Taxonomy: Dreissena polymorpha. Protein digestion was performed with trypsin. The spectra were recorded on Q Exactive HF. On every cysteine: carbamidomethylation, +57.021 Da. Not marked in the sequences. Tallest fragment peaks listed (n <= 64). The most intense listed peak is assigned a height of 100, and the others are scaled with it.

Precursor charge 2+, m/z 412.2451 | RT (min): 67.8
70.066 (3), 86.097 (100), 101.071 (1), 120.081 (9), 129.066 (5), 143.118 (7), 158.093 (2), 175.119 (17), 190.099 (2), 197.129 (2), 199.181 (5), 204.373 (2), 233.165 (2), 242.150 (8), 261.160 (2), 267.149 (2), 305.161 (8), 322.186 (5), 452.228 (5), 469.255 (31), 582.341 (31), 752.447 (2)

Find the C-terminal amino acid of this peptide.
That is arginine (R).

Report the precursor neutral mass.
A neutral mass of 822.476 Da follows from (m/z − 1.00728) × 2.

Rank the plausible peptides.
* AGIIFFR (prob. 0.99)

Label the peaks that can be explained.
86.097 immonium L/I | 101.071 a2 | 120.081 immonium F | 129.066 b2 | 158.093 y1-NH3 | 175.119 y1 | 233.165 IF-CO internal | 242.150 b3 | 261.160 IF internal | 305.161 y2-NH3 | 322.186 y2 | 452.228 y3-NH3 | 469.255 y3 | 582.341 y4 | 752.447 y6

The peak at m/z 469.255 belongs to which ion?
m/z 469.255 is labelled y3, which refers to the last 3 residues (FFR), charge 1+.

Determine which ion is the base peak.
The ion immonium L/I accounts for m/z 86.097: the immonium ion of leucine or isoleucine.

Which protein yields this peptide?
Serine hydroxymethyltransferase (DPMN_127942, A0A9D4JZN4), residues 266 to 272.

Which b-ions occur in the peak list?
b2 and b3.